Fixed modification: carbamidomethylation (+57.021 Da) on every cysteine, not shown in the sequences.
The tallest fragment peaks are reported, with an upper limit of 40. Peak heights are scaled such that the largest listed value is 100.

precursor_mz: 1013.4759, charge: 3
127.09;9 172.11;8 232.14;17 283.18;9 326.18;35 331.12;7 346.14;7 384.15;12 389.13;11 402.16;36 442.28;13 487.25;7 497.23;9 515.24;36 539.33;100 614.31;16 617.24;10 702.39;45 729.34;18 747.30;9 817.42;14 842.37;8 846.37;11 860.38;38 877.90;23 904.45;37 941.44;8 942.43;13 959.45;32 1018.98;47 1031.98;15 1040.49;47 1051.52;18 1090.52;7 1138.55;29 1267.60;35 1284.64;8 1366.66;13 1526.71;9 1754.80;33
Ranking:
  SGDAAIVDMVPGK(carb)PMCVESFSDYPPLGR 0.90
Mods: carbamylation on K13
Formula: C131H204N34O43S3
Matched intensity: 88%
Bond coverage: 19 of 27
Measured neutral mass: 3037.406 Da
Order taken from the database: S1-A4, P11-K13, P14-M15, P25-L26, G27-R28
Explained peaks: y5 at 539.33 | y18^2 at 1040.49 | y6 at 702.39 | b9 at 860.38 | y8 at 904.45 | b6 at 515.24 | b5 at 402.16 | y11 at 1267.60 | int. PGK(carb) at 326.18 | y15 at 1754.80 | b10 at 959.45 | y10 at 1138.55 | y15^2 at 877.90 | y9 at 1051.52 | b8 at 729.34 | y2 at 232.14 | b7 at 614.31 | y18-NH3^2 at 1031.98 | y7 at 817.42 | y4 at 442.28 | b18-NH3^2 at 942.43 | y12 at 1366.66 | b5-H2O at 384.15 | int. PMC at 389.13 | int. PMCVE at 617.24 | b6-H2O at 497.23 | y13 at 1526.71 | b9-H2O at 842.37 | b13 at 1284.64 | b10-H2O at 941.44 | a6 at 487.25 | b4 at 331.12 | int. VDM at 346.14

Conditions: The sample under study is from Homo sapiens. The sample: material: colon biopsy tissue; clinical group: severe ulcerative colitis; treatment: none (no infliximab history). Proteins were digested with trypsin. The spectra come from Orbitrap Exploris 480, and fragmentation was by HCD.